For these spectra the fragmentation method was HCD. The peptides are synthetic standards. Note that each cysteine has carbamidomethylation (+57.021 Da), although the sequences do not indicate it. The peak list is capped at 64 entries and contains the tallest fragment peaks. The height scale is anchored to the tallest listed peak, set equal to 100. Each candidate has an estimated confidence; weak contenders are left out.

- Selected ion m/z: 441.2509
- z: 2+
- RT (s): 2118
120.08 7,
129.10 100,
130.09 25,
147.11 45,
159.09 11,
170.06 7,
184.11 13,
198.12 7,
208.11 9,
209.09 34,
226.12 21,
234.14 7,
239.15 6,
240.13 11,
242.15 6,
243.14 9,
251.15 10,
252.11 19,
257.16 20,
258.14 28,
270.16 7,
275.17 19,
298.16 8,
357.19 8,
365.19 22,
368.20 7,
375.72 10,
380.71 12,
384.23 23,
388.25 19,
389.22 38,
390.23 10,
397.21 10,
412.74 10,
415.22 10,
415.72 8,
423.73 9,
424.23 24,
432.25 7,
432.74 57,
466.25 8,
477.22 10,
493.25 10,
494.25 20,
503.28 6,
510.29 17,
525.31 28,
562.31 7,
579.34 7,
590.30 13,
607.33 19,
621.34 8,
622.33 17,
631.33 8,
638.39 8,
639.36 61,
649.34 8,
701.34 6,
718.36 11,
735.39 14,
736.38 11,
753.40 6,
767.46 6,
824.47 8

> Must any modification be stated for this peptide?
No, none to report.

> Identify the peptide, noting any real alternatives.
* NKNHLQK | 99%

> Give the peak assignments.
129.10 is y1-H2O+; 130.09 is y1-NH3+; 147.11 is y1+; 226.12 is b2-NH3+; 242.15 is internal LQ; 243.14 is b2+; 251.15 is internal HL; 252.11 is internal NH; 257.16 is y2-H2O+; 258.14 is y2-NH3+; 275.17 is y2+; 357.19 is b3+; 365.19 is internal NHL; 368.20 is b6++; 375.72 is y6-NH3++; 384.23 is y6++; 388.25 is y3+; 432.25 is precursor-H2O++; 432.74 is precursor-NH3++; 466.25 is a4+; 477.22 is b4-NH3+; 494.25 is b4+; 525.31 is y4+; 579.34 is a5+; 590.30 is b5-NH3+; 607.33 is b5+; 622.33 is y5-NH3+; 639.36 is y5+; 718.36 is b6-NH3+; 735.39 is b6+; 767.46 is y6+

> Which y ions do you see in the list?
y1, y2, y3, y4, y5 and y6.

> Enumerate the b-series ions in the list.
b2, b3, b4, b5 and b6.

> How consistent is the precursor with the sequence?
m/z calculated: 441.2512. Resulting error: -0.7 ppm.

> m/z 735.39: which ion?
That peak, m/z 735.39, is b6+: the first 6 residues (NKNHLQ), charge 1+.